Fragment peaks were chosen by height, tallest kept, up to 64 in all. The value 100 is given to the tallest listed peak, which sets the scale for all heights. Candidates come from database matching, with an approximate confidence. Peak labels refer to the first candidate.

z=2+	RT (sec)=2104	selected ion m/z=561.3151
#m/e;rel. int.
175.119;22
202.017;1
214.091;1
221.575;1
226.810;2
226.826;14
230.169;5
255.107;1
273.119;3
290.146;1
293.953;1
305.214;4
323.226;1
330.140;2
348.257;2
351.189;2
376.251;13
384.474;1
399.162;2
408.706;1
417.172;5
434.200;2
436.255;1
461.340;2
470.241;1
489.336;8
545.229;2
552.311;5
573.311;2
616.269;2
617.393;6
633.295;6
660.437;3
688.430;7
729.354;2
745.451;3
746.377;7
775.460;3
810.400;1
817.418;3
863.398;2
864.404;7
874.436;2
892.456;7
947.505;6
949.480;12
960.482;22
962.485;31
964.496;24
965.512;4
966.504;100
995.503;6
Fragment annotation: 175.119 (y1), 290.146 (y2), 434.200 (y4), 633.295 (y7), 746.377 (y8), 376.251 (b1), 489.336 (b2), 617.393 (b4), 688.430 (b5), 775.460 (b6), 947.505 (b8), 273.119 (y2-NH3), 330.140 (y3-NH3), 417.172 (y4-NH3), 545.229 (y6-NH3), 616.269 (y7-NH3), 729.354 (y8-NH3), 348.257 (a1), 461.340 (a2), 660.437 (a5), 552.311 (precursor-H2O^2+), 305.214 (intact tag)
Assignment: (tmtpro)-ALAGASGDR
How sure: 99%
Modified residues: a TMTpro tag on the N-terminus; Chemical formula: C40[13C]7H81N13[15N]2O16; Monoisotopic mass: 1120.6161 Da; Error: -0.4 ppm; Backbone bonds with an ion: 7 of 8; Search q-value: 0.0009; Order not shown by the fragments: A3-G4

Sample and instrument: Digest: trypsin. Acquired on Orbitrap Fusion Lumos.